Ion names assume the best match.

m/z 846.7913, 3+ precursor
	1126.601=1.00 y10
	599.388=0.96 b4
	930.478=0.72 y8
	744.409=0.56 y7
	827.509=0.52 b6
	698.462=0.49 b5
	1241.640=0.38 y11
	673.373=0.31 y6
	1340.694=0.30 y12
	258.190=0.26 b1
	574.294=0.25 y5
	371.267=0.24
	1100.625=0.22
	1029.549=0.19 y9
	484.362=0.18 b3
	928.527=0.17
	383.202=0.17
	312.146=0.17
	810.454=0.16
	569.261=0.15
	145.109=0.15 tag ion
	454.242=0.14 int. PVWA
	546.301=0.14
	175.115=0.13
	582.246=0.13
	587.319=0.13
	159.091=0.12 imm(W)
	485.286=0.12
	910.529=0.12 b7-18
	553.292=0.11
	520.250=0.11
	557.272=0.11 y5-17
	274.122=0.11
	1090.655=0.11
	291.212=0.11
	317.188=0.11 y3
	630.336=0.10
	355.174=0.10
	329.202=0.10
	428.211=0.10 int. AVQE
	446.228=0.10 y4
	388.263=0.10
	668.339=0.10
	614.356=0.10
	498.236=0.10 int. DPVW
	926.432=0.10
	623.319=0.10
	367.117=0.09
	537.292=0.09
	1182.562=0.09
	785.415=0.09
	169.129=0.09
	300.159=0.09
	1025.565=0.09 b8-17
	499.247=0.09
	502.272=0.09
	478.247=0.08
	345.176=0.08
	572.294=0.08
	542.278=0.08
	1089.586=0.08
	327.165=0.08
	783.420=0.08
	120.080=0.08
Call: [+144.1021]-LILDVETNGVVDPVWAVQEAAR
Confidence: 0.99
Mods: an iTRAQ 4-plex tag on the N-terminus; Elemental formula: C111[13C]3H184N29[15N]O35; Explained intensity: 61%; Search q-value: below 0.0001; Source protein: DNA-directed RNA polymerase subunit alpha (rpoA, A0A2W1K6M9); Protein's organism: Acidithiobacillus ferrooxidans; Neutral mass: 2537.352 Da; Residues whose order the peaks leave open: T7-V10, A20-R22

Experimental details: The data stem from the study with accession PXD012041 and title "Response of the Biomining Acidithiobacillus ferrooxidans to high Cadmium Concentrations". Sample origin: Acidithiobacillus ferrooxidans ATCC 53993. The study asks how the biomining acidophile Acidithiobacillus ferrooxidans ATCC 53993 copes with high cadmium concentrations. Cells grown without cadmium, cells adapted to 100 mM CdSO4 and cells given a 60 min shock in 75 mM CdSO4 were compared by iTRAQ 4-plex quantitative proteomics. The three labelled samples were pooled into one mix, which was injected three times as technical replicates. The sample: strain: ATCC 53993; material: cells; itraq mix: control (114), adapted to 100 mM CdSO4 (115), 60 min shock in 75 mM CdSO4 (116). For digestion, trypsin was used. What were the spectra measured on? TripleTOF 5600.